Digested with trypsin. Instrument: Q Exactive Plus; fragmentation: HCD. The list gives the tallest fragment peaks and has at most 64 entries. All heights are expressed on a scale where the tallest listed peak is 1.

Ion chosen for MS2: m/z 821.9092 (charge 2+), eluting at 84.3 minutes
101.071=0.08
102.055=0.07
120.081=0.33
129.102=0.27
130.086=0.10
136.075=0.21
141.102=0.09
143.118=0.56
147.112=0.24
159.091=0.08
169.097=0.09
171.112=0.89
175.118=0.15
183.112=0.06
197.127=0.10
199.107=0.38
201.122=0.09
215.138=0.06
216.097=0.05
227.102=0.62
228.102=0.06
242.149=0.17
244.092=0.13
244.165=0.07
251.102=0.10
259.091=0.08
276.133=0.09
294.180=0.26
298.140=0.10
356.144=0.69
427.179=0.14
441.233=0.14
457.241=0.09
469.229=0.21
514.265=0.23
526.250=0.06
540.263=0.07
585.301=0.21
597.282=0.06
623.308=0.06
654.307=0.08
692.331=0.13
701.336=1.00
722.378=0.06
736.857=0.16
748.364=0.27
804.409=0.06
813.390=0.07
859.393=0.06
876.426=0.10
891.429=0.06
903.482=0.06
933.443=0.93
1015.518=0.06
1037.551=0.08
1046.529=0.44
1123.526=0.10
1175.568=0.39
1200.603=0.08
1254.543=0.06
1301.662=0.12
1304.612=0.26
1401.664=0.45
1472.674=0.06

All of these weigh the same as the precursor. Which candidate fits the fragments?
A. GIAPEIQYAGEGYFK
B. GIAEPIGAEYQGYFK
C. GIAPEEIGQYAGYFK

Choice C, GIAPEEIGQYAGYFK.

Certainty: 0.99
Ion assignments: 101.071 immonium Q, 102.055 immonium E, 120.081 immonium F, 129.102 y1-H2O, 130.086 y1-NH3, 136.075 immonium Y, 141.102 int(AP-CO), 143.118 a2, 147.112 y1, 169.097 int(AP), 171.112 b2, 199.107 int(PE-CO), 227.102 int(PE), 242.149 b3, 259.091 int(EE), 294.180 y2, 298.140 int(APE), 356.144 int(PEE), 427.179 int(APEE), 457.241 y3, 469.229 int(PEEI), 514.265 y4, 526.250 int(PEEIG), 585.301 y5, 597.282 b6, 654.307 int(PEEIGQ), 692.331 y12-H2O 2+, 701.336 y12 2+, 736.857 y13 2+, 748.364 y6, 813.390 precursor-NH3 2+, 859.393 y7-NH3, 876.426 y7, 933.443 y8, 1046.529 y9, 1175.568 y10, 1304.612 y11, 1401.664 y12